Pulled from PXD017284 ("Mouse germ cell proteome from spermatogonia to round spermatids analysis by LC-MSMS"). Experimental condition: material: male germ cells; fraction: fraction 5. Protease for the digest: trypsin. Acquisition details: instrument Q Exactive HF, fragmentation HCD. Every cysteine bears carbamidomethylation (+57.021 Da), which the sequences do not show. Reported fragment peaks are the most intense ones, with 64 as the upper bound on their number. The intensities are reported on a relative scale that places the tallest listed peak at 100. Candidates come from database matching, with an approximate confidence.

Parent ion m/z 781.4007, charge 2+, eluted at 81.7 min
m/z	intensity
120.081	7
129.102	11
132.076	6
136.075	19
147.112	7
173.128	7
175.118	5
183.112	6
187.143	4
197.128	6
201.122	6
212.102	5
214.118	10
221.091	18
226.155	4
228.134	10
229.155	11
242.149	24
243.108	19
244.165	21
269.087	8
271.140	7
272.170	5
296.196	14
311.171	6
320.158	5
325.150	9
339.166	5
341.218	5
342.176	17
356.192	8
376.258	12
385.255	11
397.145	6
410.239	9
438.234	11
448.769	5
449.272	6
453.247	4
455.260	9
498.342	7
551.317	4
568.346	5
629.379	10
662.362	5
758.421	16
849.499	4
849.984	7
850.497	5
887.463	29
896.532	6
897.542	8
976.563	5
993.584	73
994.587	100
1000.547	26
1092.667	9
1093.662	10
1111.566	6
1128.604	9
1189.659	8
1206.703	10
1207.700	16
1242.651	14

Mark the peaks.
  887.463 y7
  1000.547 y8
  136.075 imm(Y)
  221.091 b2
  342.176 VNQ internal
  758.421 y6
  1242.651 y10
  385.255 y3
  229.155 y2
  629.379 y5
  1128.604 y9
  455.260 VNQL internal
  356.192 NQL internal
  271.140 GVN internal
  498.342 y4
  320.158 b3
  662.362 y11-H2O^2+

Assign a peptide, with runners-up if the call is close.
* YGVNQLEEMLRPL, 99%

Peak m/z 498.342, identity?
The peak at m/z 498.342 is y4: the last 4 residues (LRPL), charge 1+.

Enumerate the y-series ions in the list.
y2, y3, y4, y5, y6, y7, y8, y9 and y10.